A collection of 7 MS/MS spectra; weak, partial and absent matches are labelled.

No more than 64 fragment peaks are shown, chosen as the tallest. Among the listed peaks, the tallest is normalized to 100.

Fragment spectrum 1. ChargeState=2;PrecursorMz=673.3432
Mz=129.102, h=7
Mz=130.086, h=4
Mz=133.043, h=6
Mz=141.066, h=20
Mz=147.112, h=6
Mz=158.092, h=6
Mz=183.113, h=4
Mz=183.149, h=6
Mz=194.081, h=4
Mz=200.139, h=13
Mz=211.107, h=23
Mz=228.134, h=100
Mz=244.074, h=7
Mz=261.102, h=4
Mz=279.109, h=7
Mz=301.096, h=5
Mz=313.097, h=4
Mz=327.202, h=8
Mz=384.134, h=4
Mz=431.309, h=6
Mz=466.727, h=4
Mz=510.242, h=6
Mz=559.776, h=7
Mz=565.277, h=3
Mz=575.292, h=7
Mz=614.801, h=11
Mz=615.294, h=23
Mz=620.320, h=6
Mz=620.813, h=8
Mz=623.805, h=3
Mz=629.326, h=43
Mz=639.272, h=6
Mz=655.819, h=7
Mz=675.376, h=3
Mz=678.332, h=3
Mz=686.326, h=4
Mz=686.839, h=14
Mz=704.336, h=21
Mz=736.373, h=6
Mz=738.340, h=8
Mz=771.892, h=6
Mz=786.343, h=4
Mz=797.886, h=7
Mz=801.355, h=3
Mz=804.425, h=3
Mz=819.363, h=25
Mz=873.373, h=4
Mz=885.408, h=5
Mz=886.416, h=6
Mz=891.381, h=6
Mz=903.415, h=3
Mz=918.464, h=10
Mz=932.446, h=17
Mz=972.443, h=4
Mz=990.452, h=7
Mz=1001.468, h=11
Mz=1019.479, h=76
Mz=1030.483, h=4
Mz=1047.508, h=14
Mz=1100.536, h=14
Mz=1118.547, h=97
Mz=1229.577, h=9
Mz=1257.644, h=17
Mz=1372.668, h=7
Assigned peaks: y1-18 129.102; y1-17 130.086; y1 147.112; a2 200.139; b2-17 211.107; b2 228.134; b3 327.202; y7^2 466.727; y8^2 510.242; y9^2 559.776; y4 575.292; y10-18^2 614.801; y10-17^2 615.294; y10^2 623.805; y5-18 686.326; y5 704.336; y6-18 801.355; y6 819.363; y7 932.446; y8-18 1001.468; y8 1019.479; y9-18 1100.536; y9 1118.547; y10-17 1229.577
ID: VQVSLDEH[Carbamidomethyl]FSK (70%)
Precursor neutral mass: 1344.672 Da

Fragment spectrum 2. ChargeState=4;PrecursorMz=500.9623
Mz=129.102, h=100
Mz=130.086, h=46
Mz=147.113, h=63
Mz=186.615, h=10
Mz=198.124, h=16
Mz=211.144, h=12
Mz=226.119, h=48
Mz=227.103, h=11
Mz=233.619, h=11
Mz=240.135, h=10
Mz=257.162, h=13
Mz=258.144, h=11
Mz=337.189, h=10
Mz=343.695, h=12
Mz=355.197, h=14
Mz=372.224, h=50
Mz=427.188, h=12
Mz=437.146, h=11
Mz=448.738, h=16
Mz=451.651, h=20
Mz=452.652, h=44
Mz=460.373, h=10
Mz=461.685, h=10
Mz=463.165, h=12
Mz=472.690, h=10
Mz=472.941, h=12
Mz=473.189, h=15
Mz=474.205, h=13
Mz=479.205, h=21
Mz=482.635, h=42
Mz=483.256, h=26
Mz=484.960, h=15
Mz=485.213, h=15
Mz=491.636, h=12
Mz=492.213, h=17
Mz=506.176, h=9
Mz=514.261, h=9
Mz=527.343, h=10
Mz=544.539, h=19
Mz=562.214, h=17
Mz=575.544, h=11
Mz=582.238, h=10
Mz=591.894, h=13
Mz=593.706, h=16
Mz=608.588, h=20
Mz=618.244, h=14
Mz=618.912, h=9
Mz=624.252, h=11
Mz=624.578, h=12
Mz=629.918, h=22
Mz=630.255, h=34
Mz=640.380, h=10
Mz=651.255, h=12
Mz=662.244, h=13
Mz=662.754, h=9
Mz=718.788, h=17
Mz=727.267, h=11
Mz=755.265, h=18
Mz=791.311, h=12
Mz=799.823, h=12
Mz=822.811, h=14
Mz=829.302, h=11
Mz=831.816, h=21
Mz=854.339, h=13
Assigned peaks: y1-18 129.102; y1-17 130.086; y1 147.113; y3^2 186.615; b2 211.144; y2-18 257.162; y2-17 258.144; y6^2 343.695; y3-17 355.197; y3 372.224; y16^4 472.690; y16^4 iso1 472.941; y16^4 iso2 473.189; y4-18 483.256; precursor-64^4 484.960; precursor-64^4 iso1 485.213; y16^3 629.918; y16^3 iso1 630.255; y11^2 651.255; y14-64^2 799.823; y14-18^2 822.811; y14^2 831.816
ID: LPQMETEGM[Oxidation]DEGKEPQK, carrying a calcium ion in place of two protons (+37.947 Da) at an undetermined site (40%)
Precursor neutral mass: 1999.820 Da

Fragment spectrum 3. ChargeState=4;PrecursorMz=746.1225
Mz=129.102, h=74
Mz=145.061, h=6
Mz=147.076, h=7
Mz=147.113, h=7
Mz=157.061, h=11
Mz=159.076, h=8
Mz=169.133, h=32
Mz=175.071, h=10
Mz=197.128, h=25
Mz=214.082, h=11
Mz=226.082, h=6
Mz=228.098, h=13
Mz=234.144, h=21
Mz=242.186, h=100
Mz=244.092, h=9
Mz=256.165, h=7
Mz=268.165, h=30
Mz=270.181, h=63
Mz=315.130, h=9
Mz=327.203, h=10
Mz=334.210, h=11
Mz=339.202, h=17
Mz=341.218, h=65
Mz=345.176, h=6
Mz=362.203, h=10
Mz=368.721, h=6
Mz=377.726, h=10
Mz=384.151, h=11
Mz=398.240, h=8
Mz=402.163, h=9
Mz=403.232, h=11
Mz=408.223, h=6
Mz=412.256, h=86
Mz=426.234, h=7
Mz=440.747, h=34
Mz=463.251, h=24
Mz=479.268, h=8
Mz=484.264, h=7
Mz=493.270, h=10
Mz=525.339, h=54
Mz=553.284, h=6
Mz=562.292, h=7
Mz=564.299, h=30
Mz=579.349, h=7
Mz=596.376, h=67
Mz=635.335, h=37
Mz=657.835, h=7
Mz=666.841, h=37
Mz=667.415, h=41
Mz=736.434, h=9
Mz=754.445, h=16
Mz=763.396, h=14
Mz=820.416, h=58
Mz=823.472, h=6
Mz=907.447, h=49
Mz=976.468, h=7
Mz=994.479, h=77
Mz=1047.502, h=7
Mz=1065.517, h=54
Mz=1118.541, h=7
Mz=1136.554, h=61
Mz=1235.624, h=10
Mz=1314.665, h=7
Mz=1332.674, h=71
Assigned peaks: a1 129.102; SG internal 145.061; SS-28 internal 147.076; y1 147.113; SS-18 internal 157.061; AS internal 159.076; PV-28 internal 169.133; SS internal 175.071; PV internal 197.128; y2 234.144; a2 242.186; LAA internal 256.165; APV internal 268.165; b2 270.181; AALA internal 327.203; APVA internal 339.202; b3 341.218; y3-17 345.176; y3 362.203; b4 412.256; PVAAS internal 426.234; y4 463.251; b5 525.339; y5 564.299; b6 596.376; y6 635.335; y14-18^2 657.835; y14^2 666.841; b7 667.415; b8-18 736.434; b8 754.445; y7 763.396; y8 820.416; b9-18 823.472; y9 907.447; y10-18 976.468; y10 994.479; y11-18 1047.502; y11 1065.517; y12-18 1118.541; y12 1136.554; y13 1235.624; y14-18 1314.665; y14 1332.674
ID: [Carbamidomethyl]-VLAALAASSGSSSASSSSAPVAASSGQATTQSK (75%)
Precursor neutral mass: 2980.461 Da

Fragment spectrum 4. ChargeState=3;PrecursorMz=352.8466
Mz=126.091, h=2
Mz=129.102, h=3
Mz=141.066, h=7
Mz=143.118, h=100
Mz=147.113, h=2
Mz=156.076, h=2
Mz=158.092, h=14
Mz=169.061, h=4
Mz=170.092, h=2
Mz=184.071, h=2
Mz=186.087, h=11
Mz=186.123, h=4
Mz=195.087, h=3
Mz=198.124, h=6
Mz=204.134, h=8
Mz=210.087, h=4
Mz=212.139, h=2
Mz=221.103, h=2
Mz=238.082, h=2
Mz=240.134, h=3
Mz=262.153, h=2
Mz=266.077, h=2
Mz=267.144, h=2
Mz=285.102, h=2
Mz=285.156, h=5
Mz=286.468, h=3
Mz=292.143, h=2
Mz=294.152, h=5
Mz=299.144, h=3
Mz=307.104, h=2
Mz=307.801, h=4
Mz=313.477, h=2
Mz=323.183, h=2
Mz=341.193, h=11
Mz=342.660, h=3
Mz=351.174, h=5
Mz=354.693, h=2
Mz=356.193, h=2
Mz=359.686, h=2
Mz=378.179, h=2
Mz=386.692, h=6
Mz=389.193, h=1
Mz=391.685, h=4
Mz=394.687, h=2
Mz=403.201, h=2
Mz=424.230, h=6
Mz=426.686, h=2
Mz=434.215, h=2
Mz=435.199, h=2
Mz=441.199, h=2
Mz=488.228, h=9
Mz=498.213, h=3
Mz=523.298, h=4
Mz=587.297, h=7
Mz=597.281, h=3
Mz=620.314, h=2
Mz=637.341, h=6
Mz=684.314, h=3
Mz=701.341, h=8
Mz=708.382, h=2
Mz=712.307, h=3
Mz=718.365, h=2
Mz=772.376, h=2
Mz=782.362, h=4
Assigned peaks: y1-18 129.102; a1 143.118; y1 147.113; NA-28 internal 158.092; NA internal 186.087; y2-18 186.123; HG internal 195.087; y2 204.134; y5-64^2 262.153; b2-18 267.144; M[Oxidation]H internal 285.102; b2 285.156; y5^2 294.152; y3-18 323.183; y3 341.193; y6-17^2 342.660; y6^2 351.174; y7-64^2 354.693; b3 356.193; y7-17^2 378.179; y7^2 386.692; y4-64 424.230; y8-17^2 435.199; y4 488.228; NVM[Oxidation]H internal 498.213; y5-64 523.298; y5 587.297; y6-64 637.341; y6-17 684.314; y6 701.341; y7-64 708.382; y7 772.376
ID: [Carbamidomethyl]-LNANVM[Oxidation]HGK (70%)
Precursor neutral mass: 1055.518 Da

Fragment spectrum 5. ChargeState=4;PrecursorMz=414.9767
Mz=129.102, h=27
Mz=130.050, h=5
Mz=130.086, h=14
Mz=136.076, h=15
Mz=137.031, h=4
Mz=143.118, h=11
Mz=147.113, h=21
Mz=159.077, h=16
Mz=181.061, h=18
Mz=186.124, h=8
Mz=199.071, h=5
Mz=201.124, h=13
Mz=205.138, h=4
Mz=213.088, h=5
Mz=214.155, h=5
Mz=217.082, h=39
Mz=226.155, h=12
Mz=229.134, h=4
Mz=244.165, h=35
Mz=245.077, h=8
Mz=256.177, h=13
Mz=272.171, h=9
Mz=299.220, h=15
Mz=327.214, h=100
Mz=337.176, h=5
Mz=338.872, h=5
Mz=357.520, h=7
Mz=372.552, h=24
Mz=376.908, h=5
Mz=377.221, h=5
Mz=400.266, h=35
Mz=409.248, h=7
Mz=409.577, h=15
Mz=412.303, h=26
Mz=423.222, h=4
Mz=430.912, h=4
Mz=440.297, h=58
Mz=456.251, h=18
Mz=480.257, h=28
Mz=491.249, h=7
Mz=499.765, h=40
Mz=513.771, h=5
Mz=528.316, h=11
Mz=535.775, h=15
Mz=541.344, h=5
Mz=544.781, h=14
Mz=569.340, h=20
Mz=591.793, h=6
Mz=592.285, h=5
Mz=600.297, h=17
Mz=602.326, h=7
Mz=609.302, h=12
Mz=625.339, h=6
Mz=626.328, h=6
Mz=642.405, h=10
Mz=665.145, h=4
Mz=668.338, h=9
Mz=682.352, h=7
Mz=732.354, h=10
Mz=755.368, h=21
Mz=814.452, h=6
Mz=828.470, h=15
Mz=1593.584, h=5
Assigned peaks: y1-18 129.102; y1-17 130.086; y1 147.113; KP internal 226.155; b2 256.177; a3 299.220; b3 327.214; y3 400.266; a4 412.303; b4 440.297; y7^2 480.257; y8-18^2 535.775; a5 541.344; y8^2 544.781; b5 569.340; y9-18^2 600.297; y9^2 609.302; y5 642.405; y6 828.470
ID: RVALEEME[Carbamidomethyl]NKPRK (65%)
Precursor neutral mass: 1655.878 Da

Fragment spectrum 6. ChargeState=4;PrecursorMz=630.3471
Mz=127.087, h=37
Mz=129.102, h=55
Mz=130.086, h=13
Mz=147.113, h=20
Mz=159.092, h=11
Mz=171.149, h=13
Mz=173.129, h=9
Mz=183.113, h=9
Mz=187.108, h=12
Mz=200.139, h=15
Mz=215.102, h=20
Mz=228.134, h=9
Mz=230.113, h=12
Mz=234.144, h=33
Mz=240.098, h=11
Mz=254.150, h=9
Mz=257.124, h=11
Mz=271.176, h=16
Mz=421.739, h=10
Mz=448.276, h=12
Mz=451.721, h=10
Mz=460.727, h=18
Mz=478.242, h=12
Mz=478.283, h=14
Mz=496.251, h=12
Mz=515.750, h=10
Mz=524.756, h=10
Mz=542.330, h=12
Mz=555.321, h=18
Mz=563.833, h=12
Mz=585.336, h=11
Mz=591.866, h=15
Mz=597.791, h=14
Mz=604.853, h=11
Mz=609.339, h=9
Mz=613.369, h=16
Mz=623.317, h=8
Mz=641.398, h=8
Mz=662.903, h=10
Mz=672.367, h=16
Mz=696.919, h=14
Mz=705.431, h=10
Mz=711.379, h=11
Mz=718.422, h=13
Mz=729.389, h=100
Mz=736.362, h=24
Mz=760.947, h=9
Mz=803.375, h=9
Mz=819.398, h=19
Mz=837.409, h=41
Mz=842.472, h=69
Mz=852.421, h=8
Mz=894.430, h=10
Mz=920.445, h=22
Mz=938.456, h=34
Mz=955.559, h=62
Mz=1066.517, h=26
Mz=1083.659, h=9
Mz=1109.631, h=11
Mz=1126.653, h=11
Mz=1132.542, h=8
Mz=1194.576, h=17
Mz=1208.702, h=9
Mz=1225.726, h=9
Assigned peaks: y1-18 129.102; y1-17 130.086; y1 147.113; a2 187.108; QV-28 internal 200.139; b2 215.102; QV internal 228.134; TQ internal 230.113; y2 234.144; QQ internal 257.124; VK[Carbamyl] internal 271.176; y8^2 421.739; y4 448.276; b8-18^2 460.727; y9^2 478.283; b9-18^2 524.756; y10-17^2 555.321; y10^2 563.833; y5 585.336; b10^2 597.791; y11-17^2 604.853; y11^2 613.369; y12^2 662.903; y6 672.367; y7-18 711.379; y13-17^2 718.422; y7 729.389; b6 736.362; b7-18 819.398; b7 837.409; y8 842.472; b8-18 920.445; b8 938.456; y9 955.559; b9 1066.517; y10-17 1109.631; y10 1126.653; b10 1194.576; y11-17 1208.702; y11 1225.726
ID: VDTRYTTTQQVVK[Carbamyl]LIGSHTISK (90%)
Theoretical neutral mass: 2517.3551 Da | Precursor mass error: +1.7 ppm | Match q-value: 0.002 | Precursor neutral mass: 2517.359 Da

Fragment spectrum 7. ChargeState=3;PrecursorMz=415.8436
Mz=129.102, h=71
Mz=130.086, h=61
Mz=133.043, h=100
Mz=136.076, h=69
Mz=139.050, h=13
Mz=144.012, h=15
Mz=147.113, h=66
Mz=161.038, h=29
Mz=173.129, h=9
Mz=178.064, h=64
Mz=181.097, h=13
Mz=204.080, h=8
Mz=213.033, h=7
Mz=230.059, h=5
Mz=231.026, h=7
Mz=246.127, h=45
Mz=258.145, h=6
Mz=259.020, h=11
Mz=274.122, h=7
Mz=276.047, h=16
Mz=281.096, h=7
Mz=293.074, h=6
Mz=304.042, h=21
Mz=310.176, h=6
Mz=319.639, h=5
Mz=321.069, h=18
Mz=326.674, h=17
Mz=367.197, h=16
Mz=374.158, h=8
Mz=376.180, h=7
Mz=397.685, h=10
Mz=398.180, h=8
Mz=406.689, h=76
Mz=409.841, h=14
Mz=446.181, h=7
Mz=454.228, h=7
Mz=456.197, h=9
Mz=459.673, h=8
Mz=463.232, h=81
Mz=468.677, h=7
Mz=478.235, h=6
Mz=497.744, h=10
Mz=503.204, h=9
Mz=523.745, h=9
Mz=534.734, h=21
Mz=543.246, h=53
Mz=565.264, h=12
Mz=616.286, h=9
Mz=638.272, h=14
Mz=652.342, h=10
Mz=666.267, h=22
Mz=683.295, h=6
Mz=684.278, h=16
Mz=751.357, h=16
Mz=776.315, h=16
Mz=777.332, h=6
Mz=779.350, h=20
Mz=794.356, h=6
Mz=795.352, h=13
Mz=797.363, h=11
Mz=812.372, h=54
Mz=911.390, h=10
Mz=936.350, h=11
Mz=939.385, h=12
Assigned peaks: y1-18 129.102; y1-17 130.086; a1 133.043; imm Y 136.076; y1 147.113; C[Carbamidomethyl]I-28 internal 246.127; C[Carbamidomethyl]I internal 274.122; a2 293.074; y2 310.176; b2 321.069; y5^2 326.674; y3 367.197; y6-18^2 397.685; y6-17^2 398.180; y6^2 406.689; precursor-18^3 409.841; C[Carbamidomethyl]RE internal 446.181; y7-18^2 454.228; b7-18^2 459.673; y7^2 463.232; b7^2 468.677; C[Carbamidomethyl]REG internal 503.204; y8-17^2 534.734; y8^2 543.246; y5 652.342; y6-18 794.356; y6-17 795.352; y6 812.372; b7 936.350
ID: C[Carbamidomethyl]C[Carbamidomethyl]IC[Carbamidomethyl]REGYK (99%)
Theoretical neutral mass: 1244.5100 Da | Precursor mass error: -0.9 ppm | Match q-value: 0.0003 | Precursor neutral mass: 1244.509 Da | Cleavage: one end was not made by the enzyme

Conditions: Digestion: trypsin. MS/MS on Orbitrap Exploris 480, fragmentation by HCD.